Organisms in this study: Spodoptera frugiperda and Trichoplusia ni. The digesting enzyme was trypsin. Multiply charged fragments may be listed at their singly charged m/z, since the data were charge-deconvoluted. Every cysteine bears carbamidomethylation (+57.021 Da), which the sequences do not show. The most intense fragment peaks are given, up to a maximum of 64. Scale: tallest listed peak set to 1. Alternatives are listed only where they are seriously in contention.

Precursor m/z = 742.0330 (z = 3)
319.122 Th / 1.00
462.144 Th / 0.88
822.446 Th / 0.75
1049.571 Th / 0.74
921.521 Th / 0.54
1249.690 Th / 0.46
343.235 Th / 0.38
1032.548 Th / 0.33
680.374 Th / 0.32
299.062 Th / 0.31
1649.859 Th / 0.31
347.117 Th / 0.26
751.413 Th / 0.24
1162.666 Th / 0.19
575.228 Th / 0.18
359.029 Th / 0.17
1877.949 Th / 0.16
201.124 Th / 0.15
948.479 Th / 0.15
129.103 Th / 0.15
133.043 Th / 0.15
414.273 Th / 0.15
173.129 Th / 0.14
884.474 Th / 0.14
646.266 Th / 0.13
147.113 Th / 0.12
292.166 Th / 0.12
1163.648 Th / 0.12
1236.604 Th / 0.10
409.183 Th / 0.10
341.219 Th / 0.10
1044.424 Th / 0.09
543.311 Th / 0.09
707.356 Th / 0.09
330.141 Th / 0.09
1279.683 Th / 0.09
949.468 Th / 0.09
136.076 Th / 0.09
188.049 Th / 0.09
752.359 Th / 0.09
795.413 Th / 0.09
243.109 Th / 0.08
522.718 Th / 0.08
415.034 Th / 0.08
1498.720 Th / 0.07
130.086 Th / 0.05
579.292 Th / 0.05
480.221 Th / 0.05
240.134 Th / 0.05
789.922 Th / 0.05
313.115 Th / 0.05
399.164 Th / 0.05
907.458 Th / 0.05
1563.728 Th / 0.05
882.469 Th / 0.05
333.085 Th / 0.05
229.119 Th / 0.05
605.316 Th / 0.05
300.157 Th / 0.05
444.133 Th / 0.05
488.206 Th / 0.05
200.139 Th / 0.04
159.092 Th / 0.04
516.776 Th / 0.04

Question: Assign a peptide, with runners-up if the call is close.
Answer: CWDLASNQSIQVAAHEAPVK
Conf.: high, 99%

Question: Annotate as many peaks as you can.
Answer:
- 129.103: y1-H2O
- 130.086: y1-NH3
- 133.043: a1
- 147.113: y1
- 159.092: immonium W
- 173.129: internal SI-CO
- 201.124: internal SI
- 229.119: internal DL
- 243.109: internal NQ
- 300.157: internal DLA
- 319.122: a2
- 330.141: internal SNQ
- 341.219: internal IQV
- 343.235: y3
- 347.117: b2
- 409.183: internal AAHE
- 414.273: y4
- 444.133: b3-H2O
- 462.144: b3
- 516.776: y10-NH3 2+
- 543.311: y5
- 575.228: b4
- 646.266: b5
- 680.374: y6
- 751.413: y7
- 789.922: y15 2+
- 822.446: y8
- 921.521: y9
- 1044.424: b9-H2O
- 1049.571: y10
- 1162.666: y11
- 1249.690: y12
- 1649.859: y16
- 1877.949: y18

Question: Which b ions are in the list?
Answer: b2, b3, b4 and b5.